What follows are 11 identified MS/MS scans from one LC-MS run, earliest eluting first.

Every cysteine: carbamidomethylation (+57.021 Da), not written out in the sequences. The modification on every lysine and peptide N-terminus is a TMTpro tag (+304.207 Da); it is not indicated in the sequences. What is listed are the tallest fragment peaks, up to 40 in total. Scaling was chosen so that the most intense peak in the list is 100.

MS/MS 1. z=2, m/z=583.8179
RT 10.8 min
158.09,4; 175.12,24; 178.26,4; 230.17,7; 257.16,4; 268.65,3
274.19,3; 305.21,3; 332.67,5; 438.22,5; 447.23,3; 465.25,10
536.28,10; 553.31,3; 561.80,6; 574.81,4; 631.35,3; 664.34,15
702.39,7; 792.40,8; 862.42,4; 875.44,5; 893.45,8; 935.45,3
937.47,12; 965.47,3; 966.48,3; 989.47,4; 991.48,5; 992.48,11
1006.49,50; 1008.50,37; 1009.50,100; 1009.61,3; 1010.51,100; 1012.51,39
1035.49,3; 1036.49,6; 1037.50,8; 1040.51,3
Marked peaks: y1-17 at 158.09 | y1 at 175.12 | y2-17 at 257.16 | y2 at 274.19 | cleaved tag at 305.21 | b1 at 465.25 | b2 at 536.28 | precursor-18(2+) at 574.81 | y5 at 631.35 | b3 at 664.34 | y6 at 702.39 | b4 at 792.40 | b5-18 at 875.44 | b5 at 893.45
Peptide: CAQQTVR
Conf.: 0.99

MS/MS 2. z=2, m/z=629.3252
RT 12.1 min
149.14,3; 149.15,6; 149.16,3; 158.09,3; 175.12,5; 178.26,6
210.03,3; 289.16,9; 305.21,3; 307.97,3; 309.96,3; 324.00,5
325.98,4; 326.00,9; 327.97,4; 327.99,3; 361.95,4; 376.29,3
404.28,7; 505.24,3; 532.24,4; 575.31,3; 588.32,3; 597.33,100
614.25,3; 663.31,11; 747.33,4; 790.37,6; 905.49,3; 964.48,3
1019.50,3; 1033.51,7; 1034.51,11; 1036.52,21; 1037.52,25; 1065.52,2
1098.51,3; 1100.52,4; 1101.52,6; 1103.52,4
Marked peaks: y1-17 at 158.09 | y1 at 175.12 | y3 at 289.16 | cleaved tag at 305.21 | a1 at 376.29 | b1 at 404.28 | y5 at 505.24 | precursor-64(2+) at 597.33 | y8-64 at 790.37 | b6-64 at 905.49 | b8-18 at 1065.52
Peptide: VTM(+15.99)TSEGGR
Conf.: 0.90

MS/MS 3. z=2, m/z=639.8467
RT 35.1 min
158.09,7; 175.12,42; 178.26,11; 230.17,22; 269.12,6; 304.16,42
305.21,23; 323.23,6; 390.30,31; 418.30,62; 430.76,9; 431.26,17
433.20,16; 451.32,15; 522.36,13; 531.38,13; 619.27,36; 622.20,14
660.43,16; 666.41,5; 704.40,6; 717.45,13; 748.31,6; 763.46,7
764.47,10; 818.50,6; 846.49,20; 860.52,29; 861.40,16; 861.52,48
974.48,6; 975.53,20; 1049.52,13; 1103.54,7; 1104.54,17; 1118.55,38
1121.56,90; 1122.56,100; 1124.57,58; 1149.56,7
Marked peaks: y1-17 at 158.09 | y1 at 175.12 | y2 at 304.16 | cleaved tag at 305.21 | a1 at 390.30 | b1 at 418.30 | y3 at 433.20 | b2 at 531.38 | y5 at 619.27 | b3 at 660.43 | b4 at 717.45 | y6 at 748.31 | a5 at 818.50 | b5 at 846.49 | y7 at 861.40 | b6 at 975.53
Peptide: LLEGEEER
Conf.: 0.99

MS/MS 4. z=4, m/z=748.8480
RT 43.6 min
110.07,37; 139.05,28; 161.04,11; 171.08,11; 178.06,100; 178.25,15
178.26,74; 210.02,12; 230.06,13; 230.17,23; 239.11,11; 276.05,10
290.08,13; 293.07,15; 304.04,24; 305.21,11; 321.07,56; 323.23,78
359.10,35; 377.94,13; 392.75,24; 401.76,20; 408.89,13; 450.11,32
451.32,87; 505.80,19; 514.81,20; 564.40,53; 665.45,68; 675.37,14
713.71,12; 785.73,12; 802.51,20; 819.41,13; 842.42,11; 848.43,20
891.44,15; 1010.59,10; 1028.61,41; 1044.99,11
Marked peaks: imm(H) at 110.07 | cleaved tag at 305.21 | y4-18(2+) at 392.75 | y4(2+) at 401.76 | y1 at 451.32 | y6-18(2+) at 505.80 | y6(2+) at 514.81 | y2 at 564.40 | y3 at 665.45 | y4 at 802.51 | y6-18 at 1010.59 | y6 at 1028.61
Peptide: CCESTSEDCMASELPEHTIK
Conf.: 0.90

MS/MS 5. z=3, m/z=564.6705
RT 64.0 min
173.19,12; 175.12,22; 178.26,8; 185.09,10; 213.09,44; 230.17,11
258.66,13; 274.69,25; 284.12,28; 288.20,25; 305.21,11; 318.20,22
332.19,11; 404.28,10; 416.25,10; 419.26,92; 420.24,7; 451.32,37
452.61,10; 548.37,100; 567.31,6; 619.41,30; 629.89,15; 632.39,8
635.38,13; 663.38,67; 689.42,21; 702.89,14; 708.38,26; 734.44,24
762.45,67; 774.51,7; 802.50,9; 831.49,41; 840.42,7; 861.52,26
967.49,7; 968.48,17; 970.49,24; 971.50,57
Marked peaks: int. PD-28 at 185.09 | int. PD at 213.09 | y2(2+) at 274.69 | int. PDA at 284.12 | cleaved tag at 305.21 | y5(2+) at 416.25 | b1 at 419.26 | y1 at 451.32 | y2 at 548.37 | y3 at 619.41 | a3 at 635.38 | b3 at 663.38 | y4 at 734.44 | b4 at 762.45 | y5 at 831.49 | b5 at 861.52
Peptide: NPFVVPDAPK
Conf.: 0.99

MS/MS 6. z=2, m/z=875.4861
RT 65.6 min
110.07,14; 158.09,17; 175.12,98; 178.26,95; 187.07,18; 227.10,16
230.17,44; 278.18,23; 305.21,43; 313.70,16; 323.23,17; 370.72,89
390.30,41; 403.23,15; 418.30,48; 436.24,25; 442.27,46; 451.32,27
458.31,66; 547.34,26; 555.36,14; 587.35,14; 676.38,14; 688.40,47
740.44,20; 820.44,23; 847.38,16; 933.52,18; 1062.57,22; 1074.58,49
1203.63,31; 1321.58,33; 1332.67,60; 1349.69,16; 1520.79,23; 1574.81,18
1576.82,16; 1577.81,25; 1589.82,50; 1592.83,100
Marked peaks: y1-17 at 158.09 | y1 at 175.12 | int. EG at 187.07 | cleaved tag at 305.21 | a1 at 390.30 | b1 at 418.30 | y4 at 458.31 | b2 at 547.34 | y5 at 587.35 | b3 at 676.38 | y6 at 688.40 | b5 at 820.44 | b6 at 933.52 | b7 at 1062.57 | y10 at 1074.58 | y11 at 1203.63 | y12 at 1332.67 | b10 at 1349.69
Peptide: IEEGSLETEGLLR
Conf.: 0.99

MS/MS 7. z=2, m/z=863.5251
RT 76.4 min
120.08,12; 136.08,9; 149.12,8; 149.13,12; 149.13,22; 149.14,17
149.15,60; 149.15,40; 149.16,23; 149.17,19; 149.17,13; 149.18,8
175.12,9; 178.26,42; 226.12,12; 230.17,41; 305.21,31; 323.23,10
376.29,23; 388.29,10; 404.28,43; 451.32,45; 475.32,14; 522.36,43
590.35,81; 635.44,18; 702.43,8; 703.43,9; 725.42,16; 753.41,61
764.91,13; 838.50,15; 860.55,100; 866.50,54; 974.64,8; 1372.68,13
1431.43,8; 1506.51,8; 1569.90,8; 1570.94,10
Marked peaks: imm(Y) at 136.08 | int. PQ at 226.12 | cleaved tag at 305.21 | a1 at 376.29 | b1 at 404.28 | y1 at 451.32 | b2 at 475.32 | y2 at 522.36 | b3 at 590.35 | y3 at 635.44 | a4 at 725.42 | b4 at 753.41 | a5 at 838.50 | y5 at 860.55 | b5 at 866.50
Peptide: VADYIPQLAK
Conf.: 0.99

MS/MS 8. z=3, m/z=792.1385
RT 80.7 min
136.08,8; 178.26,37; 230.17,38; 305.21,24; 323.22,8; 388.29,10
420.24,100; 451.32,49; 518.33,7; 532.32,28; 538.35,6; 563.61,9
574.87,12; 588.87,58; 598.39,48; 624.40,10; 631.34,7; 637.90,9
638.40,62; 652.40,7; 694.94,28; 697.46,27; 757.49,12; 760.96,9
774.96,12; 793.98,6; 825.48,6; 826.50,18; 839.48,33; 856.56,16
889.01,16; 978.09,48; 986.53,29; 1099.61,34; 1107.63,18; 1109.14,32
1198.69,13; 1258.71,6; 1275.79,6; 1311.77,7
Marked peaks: cleaved tag at 305.21 | b1 at 420.24 | y1 at 451.32 | b4(2+) at 532.32 | b5(2+) at 588.87 | y2 at 598.39 | b3 at 631.34 | b6(2+) at 638.40 | y11(3+) at 652.40 | b7(2+) at 694.94 | y3 at 697.46 | int. PNKL at 757.49 | b8(2+) at 774.96 | y4 at 826.50 | b9(2+) at 839.48 | int. PNKLV at 856.56 | b10(2+) at 889.01 | y11(2+) at 978.09 | y5 at 986.53 | y6 at 1099.61 | y7 at 1198.69 | b6 at 1275.79 | y8 at 1311.77
Peptide: DPNKLVLCEVFK
Conf.: 0.99

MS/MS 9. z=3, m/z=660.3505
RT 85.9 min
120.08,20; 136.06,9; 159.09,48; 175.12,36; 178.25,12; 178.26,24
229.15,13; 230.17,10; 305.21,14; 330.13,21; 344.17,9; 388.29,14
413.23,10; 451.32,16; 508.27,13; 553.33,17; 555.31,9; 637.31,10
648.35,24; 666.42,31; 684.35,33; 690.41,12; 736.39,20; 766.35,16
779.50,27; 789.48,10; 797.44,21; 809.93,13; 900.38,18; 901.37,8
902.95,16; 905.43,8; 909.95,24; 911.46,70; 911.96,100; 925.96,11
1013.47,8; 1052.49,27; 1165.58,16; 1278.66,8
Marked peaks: imm(F) at 120.08 | imm(W) at 159.09 | y1 at 175.12 | cleaved tag at 305.21 | y2-17 at 344.17 | y3 at 508.27 | b2 at 555.31 | y4 at 637.31 | y9(2+) at 648.35 | b3 at 684.35 | b9(2+) at 736.39 | y5 at 766.35 | b4 at 797.44 | b10(2+) at 809.93 | y6-17 at 905.43 | y7-17 at 1052.49 | y8-17 at 1165.58 | y9-17 at 1278.66
Peptide: SYEIIFREEFWR
Conf.: 0.99

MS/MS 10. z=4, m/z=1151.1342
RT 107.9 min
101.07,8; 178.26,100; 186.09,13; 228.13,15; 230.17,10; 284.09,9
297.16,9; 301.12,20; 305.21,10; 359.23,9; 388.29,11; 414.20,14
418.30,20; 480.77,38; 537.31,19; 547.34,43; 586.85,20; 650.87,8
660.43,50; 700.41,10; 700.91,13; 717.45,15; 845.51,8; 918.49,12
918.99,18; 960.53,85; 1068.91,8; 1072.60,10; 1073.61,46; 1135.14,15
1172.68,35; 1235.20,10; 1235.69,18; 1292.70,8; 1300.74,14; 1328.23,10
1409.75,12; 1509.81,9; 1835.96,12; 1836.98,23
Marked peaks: imm(Q) at 101.07 | int. GQ at 186.09 | int. VQ at 228.13 | int. GQD at 301.12 | cleaved tag at 305.21 | int. IGQD at 414.20 | b1 at 418.30 | b2 at 547.34 | b3 at 660.43 | b4 at 717.45 | b5 at 845.51 | y12(2+) at 918.49 | y12(2+) 13C at 918.99 | b6 at 960.53 | y6 at 1072.60 | b7 at 1073.61 | b8 at 1172.68 | b9 at 1300.74 | y12 at 1835.96
Peptide: LEIGQDLVQVSVAQYADTVKPEFYLNSYTNKR
Conf.: 0.90

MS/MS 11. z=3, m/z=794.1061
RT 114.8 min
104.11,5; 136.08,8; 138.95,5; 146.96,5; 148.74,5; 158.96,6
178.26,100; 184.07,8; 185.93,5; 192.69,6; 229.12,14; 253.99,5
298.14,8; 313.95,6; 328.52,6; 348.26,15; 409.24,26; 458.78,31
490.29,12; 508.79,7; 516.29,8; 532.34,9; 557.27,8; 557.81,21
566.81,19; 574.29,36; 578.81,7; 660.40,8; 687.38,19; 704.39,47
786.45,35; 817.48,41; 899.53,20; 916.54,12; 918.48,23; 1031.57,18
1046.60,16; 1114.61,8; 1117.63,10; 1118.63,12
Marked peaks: int. DL at 229.12 | b2 at 490.29 | y5-17 at 557.27 | y5 at 574.29 | y6 at 687.38 | b4 at 704.39 | y7 at 786.45 | b5 at 817.48 | y8 at 899.53 | b6 at 916.54 | b7 at 1031.57 | y9 at 1046.60 | b8-18 at 1114.61 | y10 at 1117.63 | y10 13C at 1118.63
Peptide: GQVDLVDTMAFLVIPNSTR
Conf.: 0.90

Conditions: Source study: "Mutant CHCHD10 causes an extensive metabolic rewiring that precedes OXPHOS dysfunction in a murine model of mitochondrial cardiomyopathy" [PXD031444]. Source organism: Mus musculus. Sample details: material: heart. Protein digestion was performed with trypsin. Data were collected with HCD fragmentation on Orbitrap Fusion Lumos.